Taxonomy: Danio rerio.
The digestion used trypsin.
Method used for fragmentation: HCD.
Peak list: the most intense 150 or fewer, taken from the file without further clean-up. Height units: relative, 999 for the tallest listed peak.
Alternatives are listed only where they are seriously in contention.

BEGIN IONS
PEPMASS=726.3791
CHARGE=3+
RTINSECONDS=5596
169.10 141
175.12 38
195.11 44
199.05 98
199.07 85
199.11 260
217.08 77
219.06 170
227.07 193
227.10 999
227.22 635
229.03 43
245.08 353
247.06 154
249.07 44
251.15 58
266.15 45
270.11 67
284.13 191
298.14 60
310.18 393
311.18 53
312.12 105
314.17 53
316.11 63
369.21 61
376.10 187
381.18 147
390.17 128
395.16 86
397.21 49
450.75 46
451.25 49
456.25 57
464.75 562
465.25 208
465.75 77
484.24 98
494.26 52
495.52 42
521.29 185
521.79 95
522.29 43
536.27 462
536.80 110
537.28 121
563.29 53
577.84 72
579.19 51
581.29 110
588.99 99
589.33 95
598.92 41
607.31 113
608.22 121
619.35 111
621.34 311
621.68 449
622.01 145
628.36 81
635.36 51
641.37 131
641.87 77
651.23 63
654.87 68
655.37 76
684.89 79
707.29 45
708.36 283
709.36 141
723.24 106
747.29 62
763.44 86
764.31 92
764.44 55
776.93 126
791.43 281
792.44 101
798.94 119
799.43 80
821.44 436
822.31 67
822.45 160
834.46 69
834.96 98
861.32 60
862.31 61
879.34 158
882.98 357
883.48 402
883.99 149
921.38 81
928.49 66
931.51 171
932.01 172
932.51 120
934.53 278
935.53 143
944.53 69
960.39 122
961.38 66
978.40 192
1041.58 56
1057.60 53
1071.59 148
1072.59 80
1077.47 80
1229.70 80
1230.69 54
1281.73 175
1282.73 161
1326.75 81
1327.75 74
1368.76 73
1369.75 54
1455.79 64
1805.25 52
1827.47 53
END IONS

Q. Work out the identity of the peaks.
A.
  310.18 y2 +YK
  536.27 y4 +PE
  607.31 y5 +A
  708.36 y6 +T
  821.44 y7 +L
  934.53 y8 +L
  1071.59 y9 +H
  1281.73 y11 +PI
  641.37 y11^2
  1368.76 y12 +S
  684.89 y12^2
  798.94 y14^2 +DL
  834.46 y15^2 +A
  882.98 y16^2 +P
  931.51 y17^2 +P
  621.34 y17^3
  245.08 b2 +ED
  316.11 b3 +A
  227.07 b2-18
  395.16 b4-18
  217.08 a2
  266.15 APP internal
  284.13 DAP internal
  298.14 APE internal
  381.18 DAPP internal
  390.17 PEY internal
  397.21 PADL internal
  484.24 PADLS internal
  494.26 PPADL internal
  581.29 PPADLS internal
  311.18 y2 13C
  537.28 y4 13C
  621.68 y17^3 13C
  622.01 y17^3 13C2
  641.87 y11^2 13C
  709.36 y6 13C
  799.43 y14^2 13C
  822.45 y7 13C
  834.96 y15^2 13C
  883.48 y16^2 13C
  883.99 y16^2 13C2
  932.01 y17^2 13C
  932.51 y17^2 13C2
  935.53 y8 13C
  1072.59 y9 13C
  1282.73 y11 13C
  1369.75 y12 13C

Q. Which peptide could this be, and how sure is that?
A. EDAPPADLSPIHLLTAPEYK
Conf.: secure